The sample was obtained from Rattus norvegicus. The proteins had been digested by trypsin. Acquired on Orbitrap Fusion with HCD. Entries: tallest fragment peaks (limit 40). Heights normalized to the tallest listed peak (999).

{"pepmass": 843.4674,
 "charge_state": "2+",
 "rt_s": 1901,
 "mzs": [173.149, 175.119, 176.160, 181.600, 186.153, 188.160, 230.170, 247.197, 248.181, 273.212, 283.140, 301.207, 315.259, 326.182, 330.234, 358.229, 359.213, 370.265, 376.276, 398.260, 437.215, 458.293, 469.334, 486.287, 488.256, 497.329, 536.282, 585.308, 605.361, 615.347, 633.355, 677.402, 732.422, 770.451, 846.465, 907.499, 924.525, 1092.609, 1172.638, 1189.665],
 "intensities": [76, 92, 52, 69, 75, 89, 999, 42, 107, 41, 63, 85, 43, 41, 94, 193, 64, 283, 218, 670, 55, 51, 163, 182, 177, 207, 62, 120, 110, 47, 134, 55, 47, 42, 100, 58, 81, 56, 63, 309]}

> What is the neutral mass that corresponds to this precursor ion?
1684.920 Da, found by subtracting 1.00728 from the m/z and multiplying the difference by 2.

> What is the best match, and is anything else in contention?
[+229.1629]-QQFVNYATEK[+229.1629] (confidence 0.99)

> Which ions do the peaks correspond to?
- 230.170: tag ion
- 376.276: y1
- 358.229: b1
- 486.287: b2
- 633.355: b3
- 605.361: a3
- 846.465: b5
- 330.234: a1
- 677.402: y4
- 458.293: a2
- 732.422: b4
- 615.347: b3-18